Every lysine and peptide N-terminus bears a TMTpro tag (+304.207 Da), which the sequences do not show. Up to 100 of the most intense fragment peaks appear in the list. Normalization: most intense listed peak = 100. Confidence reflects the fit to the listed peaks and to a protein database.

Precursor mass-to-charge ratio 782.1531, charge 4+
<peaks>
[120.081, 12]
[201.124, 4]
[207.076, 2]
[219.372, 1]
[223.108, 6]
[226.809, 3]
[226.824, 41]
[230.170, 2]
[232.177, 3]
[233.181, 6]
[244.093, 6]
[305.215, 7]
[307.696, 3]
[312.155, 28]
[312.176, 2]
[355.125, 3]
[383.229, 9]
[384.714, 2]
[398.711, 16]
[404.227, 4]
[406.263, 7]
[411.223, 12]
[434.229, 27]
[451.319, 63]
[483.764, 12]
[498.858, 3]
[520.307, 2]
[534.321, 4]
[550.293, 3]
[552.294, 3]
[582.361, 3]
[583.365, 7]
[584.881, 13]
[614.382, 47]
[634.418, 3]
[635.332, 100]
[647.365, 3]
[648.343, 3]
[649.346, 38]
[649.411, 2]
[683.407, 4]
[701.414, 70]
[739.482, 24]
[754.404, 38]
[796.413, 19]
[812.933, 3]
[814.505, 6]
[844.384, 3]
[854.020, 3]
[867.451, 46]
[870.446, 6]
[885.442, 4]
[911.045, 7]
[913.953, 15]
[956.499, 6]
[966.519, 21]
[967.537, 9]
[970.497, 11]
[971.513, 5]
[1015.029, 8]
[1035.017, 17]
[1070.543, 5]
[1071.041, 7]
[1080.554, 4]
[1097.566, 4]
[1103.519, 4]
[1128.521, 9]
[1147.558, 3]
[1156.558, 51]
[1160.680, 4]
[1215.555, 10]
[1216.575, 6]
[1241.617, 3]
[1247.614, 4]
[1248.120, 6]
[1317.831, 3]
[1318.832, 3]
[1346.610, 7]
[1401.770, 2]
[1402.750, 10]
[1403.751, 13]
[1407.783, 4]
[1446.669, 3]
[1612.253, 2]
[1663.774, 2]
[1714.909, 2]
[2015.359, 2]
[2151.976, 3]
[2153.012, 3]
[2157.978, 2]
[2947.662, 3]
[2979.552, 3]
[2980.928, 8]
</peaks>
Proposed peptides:
* TGADFAVMSGGGIRDSIEAGDISYK, confident
Calculated mass: 3124.5996 Da
Mass error: -5.2 ppm
Matched intensity: 49%
Cleavages seen: 19 of 24
Order not shown by the fragments: G2-A3, G11-R14, G20-D21
Identified fragments: 451.32 [y1+] | 614.38 [y2+] | 307.70 [y2++] | 701.41 [y3+] | 814.51 [y4+] | 971.51 [y16++] | 1015.03 [y17++] | 1080.55 [y18++] | 406.26 [b1+] | 534.32 [b3+] | 649.35 [b4+] | 796.41 [b5+] | 867.45 [b6+] | 966.52 [b7+] | 1097.57 [b8+] | 1241.62 [b10+] | 812.93 [b14++] | 870.45 [b15++] | 913.95 [b16++] | 970.50 [b17++] | 1035.02 [b18++] | 1070.54 [b19++] | 1156.56 [b21++] | 683.41 [y3-H2O+] | 1147.56 [b21-H2O++] | 1247.61 [b23-H2O++] | 1248.12 [b23-NH3++] | 201.12 [internal SI] | 244.09 [internal GAD] | 120.08 [immonium F] | 305.22 [whole tag] | 1071.04 [b19++ isotope]

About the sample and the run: The digestion used trypsin. Spectra from Orbitrap Fusion Lumos.